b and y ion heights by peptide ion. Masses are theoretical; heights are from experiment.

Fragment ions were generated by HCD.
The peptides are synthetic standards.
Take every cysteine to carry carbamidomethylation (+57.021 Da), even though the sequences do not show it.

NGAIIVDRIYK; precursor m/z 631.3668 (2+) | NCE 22
147.11,21% <y1>
172.07,18% <b2>
243.11,100% <b3>
310.18,21% <y2>
356.19,63% <b4>
420.24,4% <b8^2>
423.26,3% <y3>
453.77,4% <y7^2>
469.28,17% <b5>
476.78,5% <b9^2>
510.32,25% <y8^2>
545.83,16% <y9^2>
558.31,3% <b10^2>
568.35,7% <b6>
574.35,20% <y10^2>
579.36,43% <y4>
683.37,21% <b7>
694.39,19% <y5>
793.46,50% <y6>
839.47,3% <b8>
906.54,95% <y7>
952.56,24% <b9>
1019.62,47% <y8>
1090.66,3% <y9>
1115.62,24% <b10>

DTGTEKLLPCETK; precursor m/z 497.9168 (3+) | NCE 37
147.11,17% <y1>
217.08,15% <b2>
248.16,18% <y2>
317.65,20% <y5^2>
375.15,3% <b4>
377.20,8% <y3>
494.78,3% <y8^2>
504.19,7% <b5>
537.23,22% <y4>
632.29,4% <b6>
634.29,100% <y5>
638.33,6% <y11^2>
745.37,24% <b7>
747.37,21% <y6>
988.55,4% <y8>
1117.59,2% <y9>

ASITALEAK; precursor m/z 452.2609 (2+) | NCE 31
147.11,19% <y1>
159.08,87% <b2>
218.15,38% <y2>
272.16,4% <b3>
316.68,1% <y6^2>
347.19,17% <y3>
373.21,3% <b4>
460.28,17% <y4>
531.31,36% <y5>
632.36,100% <y6>
745.45,25% <y7>
832.48,9% <y8>